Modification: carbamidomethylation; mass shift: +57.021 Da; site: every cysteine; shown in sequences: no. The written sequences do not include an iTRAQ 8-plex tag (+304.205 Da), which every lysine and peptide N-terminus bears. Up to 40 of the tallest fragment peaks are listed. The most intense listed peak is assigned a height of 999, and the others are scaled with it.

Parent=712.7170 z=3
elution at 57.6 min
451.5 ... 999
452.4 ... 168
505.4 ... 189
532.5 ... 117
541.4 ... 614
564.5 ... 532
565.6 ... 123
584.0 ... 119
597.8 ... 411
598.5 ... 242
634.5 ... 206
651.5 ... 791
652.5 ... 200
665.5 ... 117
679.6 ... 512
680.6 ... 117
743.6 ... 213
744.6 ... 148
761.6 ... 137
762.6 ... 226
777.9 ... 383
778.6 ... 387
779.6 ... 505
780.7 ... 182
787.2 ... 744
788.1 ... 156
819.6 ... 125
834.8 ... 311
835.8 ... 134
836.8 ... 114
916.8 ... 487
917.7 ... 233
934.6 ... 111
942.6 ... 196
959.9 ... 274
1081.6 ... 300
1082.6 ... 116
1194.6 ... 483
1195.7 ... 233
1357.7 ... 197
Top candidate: TVEGQDM[Oxidation]LYQSLK
P(correct): 99%
Modifications: oxidation on M7
Formula: C79[13C]14H154N22[15N]2O30S
Mass error: -4.8 ppm
Share of listed intensity explained: 76%
Cleavages seen: 10 of 12
Observed mass: 2135.129 Da
Order not shown by the fragments: T1-V2, G4-Q5
Peaks accounted for:
451.5 y1
564.5 y2
651.5 y3
779.6 y4
942.6 y5
505.4 b2
634.5 b3
819.6 b5
934.6 b6
1081.6 b7
541.4 b7(2+)
1194.6 b8
597.8 b8(2+)
1357.7 b9
679.6 b9(2+)
743.6 b10(2+)
787.2 b11(2+)
761.6 y4-H2O
762.6 y4-NH3
532.5 b7-H2O(2+)
777.9 b11-H2O(2+)
452.4 y1+i
565.6 y2+i
652.5 y3+i
780.7 y4+i
1082.6 b7+i
1195.7 b8+i

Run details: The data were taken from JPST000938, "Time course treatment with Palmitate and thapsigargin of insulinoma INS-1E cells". The sample is from Rattus rattus. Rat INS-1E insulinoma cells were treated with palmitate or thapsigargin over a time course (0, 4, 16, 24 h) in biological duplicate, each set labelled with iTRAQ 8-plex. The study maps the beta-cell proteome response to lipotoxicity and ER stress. Recorded for this sample: material: INS-1E insulinoma cells; strain: INS-1E. Proteins were digested with trypsin. Fragmentation by CID; spectra measured on LTQ Orbitrap Velos. Low-resolution MS/MS; allow 0.5 m/z on fragment masses.